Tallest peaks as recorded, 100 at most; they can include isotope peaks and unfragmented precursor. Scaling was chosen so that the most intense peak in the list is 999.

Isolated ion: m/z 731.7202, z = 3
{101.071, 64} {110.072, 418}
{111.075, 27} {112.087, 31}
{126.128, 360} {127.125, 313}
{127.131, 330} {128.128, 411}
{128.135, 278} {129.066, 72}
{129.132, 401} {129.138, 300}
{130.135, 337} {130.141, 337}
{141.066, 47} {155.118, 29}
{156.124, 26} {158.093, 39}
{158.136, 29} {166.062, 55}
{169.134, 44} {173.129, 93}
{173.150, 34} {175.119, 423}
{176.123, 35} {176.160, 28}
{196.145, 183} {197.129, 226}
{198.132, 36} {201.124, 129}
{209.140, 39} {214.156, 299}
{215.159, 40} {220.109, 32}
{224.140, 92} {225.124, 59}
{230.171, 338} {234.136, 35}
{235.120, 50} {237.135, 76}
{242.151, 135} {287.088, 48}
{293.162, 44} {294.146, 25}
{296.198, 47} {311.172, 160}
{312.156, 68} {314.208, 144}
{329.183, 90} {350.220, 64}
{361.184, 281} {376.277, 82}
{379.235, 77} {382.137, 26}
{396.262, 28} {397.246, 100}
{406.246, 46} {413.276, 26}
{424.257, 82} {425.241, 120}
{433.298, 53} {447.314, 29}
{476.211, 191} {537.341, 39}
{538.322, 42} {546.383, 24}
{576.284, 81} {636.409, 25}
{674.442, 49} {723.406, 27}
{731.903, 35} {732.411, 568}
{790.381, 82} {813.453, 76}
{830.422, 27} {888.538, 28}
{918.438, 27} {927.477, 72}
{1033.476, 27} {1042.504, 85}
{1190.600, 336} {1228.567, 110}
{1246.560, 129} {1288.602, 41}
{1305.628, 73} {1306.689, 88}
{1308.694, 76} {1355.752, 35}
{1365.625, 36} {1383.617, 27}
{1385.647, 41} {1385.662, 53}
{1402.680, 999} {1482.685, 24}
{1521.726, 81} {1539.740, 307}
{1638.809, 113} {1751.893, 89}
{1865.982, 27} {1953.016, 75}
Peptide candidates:
1) QLSILVHPDK[+229.1629]NQDDADR (99%)
PTMs: a TMT 6/10/11-plex tag on K10; Theoretical neutral mass: 2192.1388 Da; Error: -0.0 ppm; Matched intensity: 74%; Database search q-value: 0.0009; From protein: DnaJ homolog subfamily C member 8 (DNAJC8, O75937); Residues whose order the peaks leave open: Q1-L2, K10-D13, A15-D16
Assignments:
m/z 101.071: a1
m/z 110.072: imm(H)
m/z 111.075: imm(H) iso1
m/z 112.087: imm(R-NH3)
m/z 126.128: reporter
m/z 127.125: reporter
m/z 127.131: reporter
m/z 128.128: reporter
m/z 128.135: reporter
m/z 129.132: reporter
m/z 129.138: reporter
m/z 130.135: reporter
m/z 130.141: reporter
m/z 158.093: y1-NH3
m/z 173.129: int LS-CO
m/z 175.119: y1
m/z 176.123: y1 iso1
m/z 201.124: int LS
m/z 209.140: int VH-CO
m/z 214.156: a2
m/z 215.159: a2 iso1
m/z 224.140: b2-H2O
m/z 225.124: b2-NH3
m/z 230.171: intact tag
m/z 235.120: int HP
m/z 237.135: int VH
m/z 242.151: b2
m/z 296.198: int LSI-H2O
m/z 311.172: b3-H2O
m/z 312.156: b3-NH3
m/z 314.208: int LSI
m/z 329.183: b3
m/z 350.220: int LVH
m/z 361.184: y3
m/z 413.276: int SILV
m/z 424.257: b4-H2O
m/z 425.241: b4-NH3
m/z 476.211: y4
m/z 537.341: b5-H2O
m/z 538.322: b5-NH3
m/z 636.409: b6-H2O
m/z 888.538: b8
m/z 927.477: int PDK[+229.1629]NQD
m/z 1190.600: y8
m/z 1288.602: y9-NH3
m/z 1305.628: y9
m/z 1385.647: y10-NH3
m/z 1402.680: y10
m/z 1521.726: y11-H2O
m/z 1539.740: y11
m/z 1638.809: y12
m/z 1751.893: y13

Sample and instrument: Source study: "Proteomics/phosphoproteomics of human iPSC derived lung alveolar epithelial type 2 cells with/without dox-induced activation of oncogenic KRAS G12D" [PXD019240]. The biological material was derived from Homo sapiens. Conditions of this sample: strain: iPSC line with NKX2-1 GFP and SFTPC tdTomato reporters; material: iPSC-derived alveolar epithelial type 2 cells; genotype: doxycycline-inducible KRAS G12D in AAVS1; extract: whole proteome; tmt mix: doxycycline vs vehicle. The proteins had been digested by trypsin. Acquired on Q Exactive HF-X. Charge deconvolution was applied to those fragments whose charge was readable.